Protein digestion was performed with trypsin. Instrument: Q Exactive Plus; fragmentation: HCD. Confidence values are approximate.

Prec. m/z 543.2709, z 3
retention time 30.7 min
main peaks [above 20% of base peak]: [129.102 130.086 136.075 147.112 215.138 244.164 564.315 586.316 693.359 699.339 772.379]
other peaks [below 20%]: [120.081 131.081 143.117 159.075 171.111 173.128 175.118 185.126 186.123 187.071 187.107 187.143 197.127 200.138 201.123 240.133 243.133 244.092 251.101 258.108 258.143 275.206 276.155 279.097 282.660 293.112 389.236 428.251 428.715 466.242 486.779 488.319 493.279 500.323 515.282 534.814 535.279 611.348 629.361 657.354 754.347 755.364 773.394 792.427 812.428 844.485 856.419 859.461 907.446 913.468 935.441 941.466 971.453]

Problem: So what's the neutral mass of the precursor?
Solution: The neutral mass is 1626.791 Da, from (m/z − 1.00728) × 3.

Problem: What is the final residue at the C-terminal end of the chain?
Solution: Lysine [K].

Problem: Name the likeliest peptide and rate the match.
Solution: KGELSAADYEAAM[Oxidation]KK
Confidence: firm, 99%
Alternative assignments: none

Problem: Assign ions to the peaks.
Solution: 129.102 -> y1-H2O+; 130.086 -> y1-NH3+; 131.081 -> SA-CO internal; 136.075 -> immonium Y; 147.112 -> y1+; 159.075 -> SA internal; 173.128 -> LS-CO internal; 186.123 -> b2+; 187.071 -> GE internal; 201.123 -> LS internal; 215.138 -> EL-CO internal; 243.133 -> EL internal; 251.101 -> DY-CO internal; 258.108 -> AAD internal; 258.143 -> b5++; 275.206 -> y2+; 279.097 -> DY internal; 282.660 -> y5++; 293.112 -> YE internal; 428.251 -> b4+; 428.715 -> y7++; 493.279 -> y4+; 515.282 -> b5+; 564.315 -> y5+; 586.316 -> b6+; 629.361 -> a7+; 657.354 -> b7+; 693.359 -> y6+; 755.364 -> b8-NH3+; 772.379 -> b8+; 792.427 -> y7-CH4SO+; 856.419 -> y7+; 907.446 -> a9+; 935.441 -> b9+; 971.453 -> y8+

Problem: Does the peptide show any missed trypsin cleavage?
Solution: Yes, 2; the enzyme did not cut after K1 and K14.

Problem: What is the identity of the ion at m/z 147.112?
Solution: What appears at m/z 147.112 is y1+, namely the last residue (K), charge 1+.

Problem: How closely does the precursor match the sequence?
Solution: The deviation from the calculated m/z of 543.2714 is -0.9 ppm.